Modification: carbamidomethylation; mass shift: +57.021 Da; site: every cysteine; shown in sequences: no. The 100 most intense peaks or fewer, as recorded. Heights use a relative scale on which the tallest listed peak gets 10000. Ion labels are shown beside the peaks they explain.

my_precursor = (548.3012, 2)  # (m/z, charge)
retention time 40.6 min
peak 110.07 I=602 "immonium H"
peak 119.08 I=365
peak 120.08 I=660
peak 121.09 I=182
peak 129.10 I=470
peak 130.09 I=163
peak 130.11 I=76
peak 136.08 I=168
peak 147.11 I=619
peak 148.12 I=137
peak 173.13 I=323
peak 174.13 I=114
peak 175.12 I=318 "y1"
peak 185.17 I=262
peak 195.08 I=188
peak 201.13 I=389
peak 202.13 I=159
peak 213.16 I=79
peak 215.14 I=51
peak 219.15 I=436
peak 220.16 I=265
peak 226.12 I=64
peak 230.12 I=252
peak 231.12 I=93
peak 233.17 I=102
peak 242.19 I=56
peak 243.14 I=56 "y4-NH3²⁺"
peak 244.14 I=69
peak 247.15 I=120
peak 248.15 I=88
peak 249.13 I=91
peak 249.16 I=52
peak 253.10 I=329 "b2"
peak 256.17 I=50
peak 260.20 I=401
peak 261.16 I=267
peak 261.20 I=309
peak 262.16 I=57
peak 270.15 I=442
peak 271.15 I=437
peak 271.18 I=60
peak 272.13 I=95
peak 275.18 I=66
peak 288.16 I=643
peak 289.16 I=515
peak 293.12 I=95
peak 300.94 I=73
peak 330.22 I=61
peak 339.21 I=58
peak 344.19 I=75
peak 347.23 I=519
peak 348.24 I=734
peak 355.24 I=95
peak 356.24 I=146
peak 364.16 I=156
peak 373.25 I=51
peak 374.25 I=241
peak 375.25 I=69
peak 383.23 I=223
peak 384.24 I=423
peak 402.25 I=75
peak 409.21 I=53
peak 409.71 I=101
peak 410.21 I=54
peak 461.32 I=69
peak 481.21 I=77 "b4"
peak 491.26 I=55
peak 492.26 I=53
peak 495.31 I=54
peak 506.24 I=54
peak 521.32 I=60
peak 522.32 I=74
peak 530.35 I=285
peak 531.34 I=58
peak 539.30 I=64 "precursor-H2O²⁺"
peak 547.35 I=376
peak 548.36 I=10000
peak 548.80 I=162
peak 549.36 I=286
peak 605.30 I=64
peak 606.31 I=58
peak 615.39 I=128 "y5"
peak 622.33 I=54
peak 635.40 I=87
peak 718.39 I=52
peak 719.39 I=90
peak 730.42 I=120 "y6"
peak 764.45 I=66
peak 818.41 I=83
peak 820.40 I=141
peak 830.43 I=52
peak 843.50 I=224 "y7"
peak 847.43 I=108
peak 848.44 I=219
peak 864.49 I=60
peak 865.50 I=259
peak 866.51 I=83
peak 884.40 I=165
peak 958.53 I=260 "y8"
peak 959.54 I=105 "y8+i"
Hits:
1) HDIDIVIDR [very likely, 90%]
Chemical formula: C47H78N14O16
Precursor error: +14.4 ppm
Intensity explained: 8%
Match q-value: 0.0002
Protein's organism: Carnobacterium divergens
Stretches of unproven order: I5-D8

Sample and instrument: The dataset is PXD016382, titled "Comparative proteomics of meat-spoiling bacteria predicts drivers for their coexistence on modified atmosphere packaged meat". Recorded for this sample: material: bacterial cells; medium: meat simulation medium; time: exponential growth phase. Peptides were produced with trypsin as the protease. Measured on Q Exactive HF-X (HCD).